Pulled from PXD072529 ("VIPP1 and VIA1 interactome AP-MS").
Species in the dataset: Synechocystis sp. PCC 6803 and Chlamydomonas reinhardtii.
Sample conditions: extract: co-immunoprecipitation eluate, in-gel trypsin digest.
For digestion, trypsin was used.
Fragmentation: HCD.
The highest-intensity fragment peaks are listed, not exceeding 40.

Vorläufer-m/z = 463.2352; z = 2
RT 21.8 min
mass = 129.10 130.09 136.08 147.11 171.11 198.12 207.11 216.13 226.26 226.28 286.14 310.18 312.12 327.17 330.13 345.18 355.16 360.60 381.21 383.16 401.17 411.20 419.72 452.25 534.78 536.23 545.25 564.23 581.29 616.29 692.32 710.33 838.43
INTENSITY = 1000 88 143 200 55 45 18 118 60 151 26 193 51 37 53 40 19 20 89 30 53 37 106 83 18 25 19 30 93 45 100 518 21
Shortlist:
- SKEEAAYK: 99%
PTMs: none
Molecular formula: C40H64N10O15
Mass error: +0.6 ppm
Intensity explained: 87%
Bonds covered: 7 of 7
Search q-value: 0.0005
Protein: 40S ribosomal protein S4 (CHLRE_06g308250v5, A8IMP6)
Order not shown by the fragments: none
Peaks accounted for: 129.10 y1-H2O, 130.09 y1-NH3, 136.08 imm(Y), 147.11 y1, 198.12 b2-H2O, 216.13 b2, 310.18 y2, 312.12 internal EEA-H2O, 327.17 b3-H2O, 330.13 internal EEA, 345.18 b3, 381.21 y3, 401.17 internal EEAA, 411.20 y7-NH3^2, 419.72 y7^2, 452.25 y4, 545.25 b5, 581.29 y5, 616.29 b6, 692.32 y6-H2O, 710.33 y6, 838.43 y7